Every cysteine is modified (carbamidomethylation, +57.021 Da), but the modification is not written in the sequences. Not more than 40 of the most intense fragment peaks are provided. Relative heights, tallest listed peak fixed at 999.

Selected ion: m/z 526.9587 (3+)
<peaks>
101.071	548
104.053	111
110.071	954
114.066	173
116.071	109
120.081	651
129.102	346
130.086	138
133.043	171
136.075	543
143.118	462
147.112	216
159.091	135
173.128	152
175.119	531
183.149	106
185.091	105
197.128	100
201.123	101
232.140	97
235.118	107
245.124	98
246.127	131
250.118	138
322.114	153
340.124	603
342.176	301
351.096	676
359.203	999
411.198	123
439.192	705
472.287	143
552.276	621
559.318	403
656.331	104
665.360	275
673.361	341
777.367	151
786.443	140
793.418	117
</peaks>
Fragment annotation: y1 +R at 175.119, y3 +PS at 359.203, y4 +I at 472.287, y5 +S at 559.318, y6 +N at 673.361, y7 +L at 786.443, b3 +DSH at 340.124, b4 +V at 439.192, b5 +I at 552.276, b6 +L at 665.360, b7 +Q at 793.418, y2-NH3 at 245.124, y3-NH3 at 342.176, y6-NH3 at 656.331, b3-H2O at 322.114, a4 at 411.198, internal-SI-CO at 173.128, internal-PS at 185.091, internal-SI at 201.123, Q immonium at 101.071, H immonium at 110.071
Best match: DSHVILQLNSIPSR
Reliability: near certain
PTMs: none; Elemental formula: C68H115N21O22; Calculated monoisotopic mass: 1577.8526 Da; Precursor mass error: +1.1 ppm; Intensity explained: 62%; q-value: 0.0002

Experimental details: The sample is from Rattus norvegicus. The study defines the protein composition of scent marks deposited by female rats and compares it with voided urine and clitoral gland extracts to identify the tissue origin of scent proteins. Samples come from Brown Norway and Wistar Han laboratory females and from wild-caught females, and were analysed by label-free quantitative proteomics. Recorded for this sample: method: nanoLC-MS/MS, data-dependent acquisition, label-free. Digest: trypsin.